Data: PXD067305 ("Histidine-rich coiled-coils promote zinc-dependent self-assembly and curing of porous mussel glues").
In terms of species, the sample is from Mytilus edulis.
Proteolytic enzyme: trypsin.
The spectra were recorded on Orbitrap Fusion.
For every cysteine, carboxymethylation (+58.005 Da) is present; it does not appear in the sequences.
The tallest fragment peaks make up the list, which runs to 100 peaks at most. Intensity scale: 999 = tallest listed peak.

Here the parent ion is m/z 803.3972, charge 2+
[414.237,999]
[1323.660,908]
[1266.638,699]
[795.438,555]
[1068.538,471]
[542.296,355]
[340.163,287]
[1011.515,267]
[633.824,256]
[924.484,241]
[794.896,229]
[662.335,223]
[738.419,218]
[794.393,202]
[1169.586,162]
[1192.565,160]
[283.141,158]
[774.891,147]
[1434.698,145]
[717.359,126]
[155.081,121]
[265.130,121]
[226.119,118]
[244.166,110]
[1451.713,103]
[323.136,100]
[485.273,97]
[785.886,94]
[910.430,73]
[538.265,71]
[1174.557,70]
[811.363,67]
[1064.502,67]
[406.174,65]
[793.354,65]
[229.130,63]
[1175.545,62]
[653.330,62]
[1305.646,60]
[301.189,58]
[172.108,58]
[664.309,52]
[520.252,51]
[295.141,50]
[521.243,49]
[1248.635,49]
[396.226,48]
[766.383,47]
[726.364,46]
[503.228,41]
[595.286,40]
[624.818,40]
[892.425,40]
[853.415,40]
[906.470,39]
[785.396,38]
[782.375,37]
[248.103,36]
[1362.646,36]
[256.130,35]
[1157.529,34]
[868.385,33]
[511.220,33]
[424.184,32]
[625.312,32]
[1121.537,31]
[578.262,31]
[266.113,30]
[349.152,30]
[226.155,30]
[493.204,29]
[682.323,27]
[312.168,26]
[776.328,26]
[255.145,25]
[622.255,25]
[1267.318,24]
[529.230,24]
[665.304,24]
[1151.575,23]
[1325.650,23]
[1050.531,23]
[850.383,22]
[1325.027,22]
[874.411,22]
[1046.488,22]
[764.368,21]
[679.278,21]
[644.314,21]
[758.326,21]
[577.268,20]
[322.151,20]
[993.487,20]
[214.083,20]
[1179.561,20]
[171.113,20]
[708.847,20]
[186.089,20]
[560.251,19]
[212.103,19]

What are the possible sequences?
GPQGPTGSEGPVGAP[Oxidation]GPK (prob. 90%)

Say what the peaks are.
155.081 = b2 | 186.089 = internal QG | 226.119 = internal PQ | 226.155 = y2-H2O | 244.166 = y2 | 255.145 = a3 | 256.130 = internal GPT | 265.130 = b3-H2O | 266.113 = b3-NH3 | 283.141 = b3 | 301.189 = y3 | 312.168 = a4 | 322.151 = b4-H2O | 323.136 = b4-NH3 | 340.163 = b4 | 396.226 = y4-H2O | 414.237 = y4 | 485.273 = y5 | 520.252 = b6-H2O | 521.243 = b6-NH3 | 529.230 = internal PTGSEG | 538.265 = b6 | 542.296 = y6 | 578.262 = b7-NH3 | 595.286 = b7 | 624.818 = y14-H2O^2+ | 625.312 = y14-NH3^2+ | 633.824 = y14^2+ | 653.330 = y15-H2O^2+ | 662.335 = y15^2+ | 664.309 = b8-H2O | 682.323 = b8 | 717.359 = y16-H2O^2+ | 726.364 = y16^2+ | 738.419 = y8 | 766.383 = y17-NH3^2+ | 774.891 = y17^2+ | 793.354 = b9-H2O | 794.393 = parent-H2O^2+ | 794.896 = parent-NH3^2+ | 795.438 = y9 | 811.363 = b9 | 868.385 = b10 | 906.470 = y10-H2O | 924.484 = y10 | 1011.515 = y11 | 1046.488 = b12-H2O | 1050.531 = y12-H2O | 1064.502 = b12 | 1068.538 = y12 | 1121.537 = b13 | 1151.575 = y13-H2O | 1169.586 = y13 | 1174.557 = b14-H2O | 1175.545 = b14-NH3 | 1192.565 = b14 | 1248.635 = y14-H2O | 1266.638 = y14 | 1305.646 = y15-H2O | 1323.660 = y15 | 1362.646 = b16 | 1434.698 = y16-NH3 | 1451.713 = y16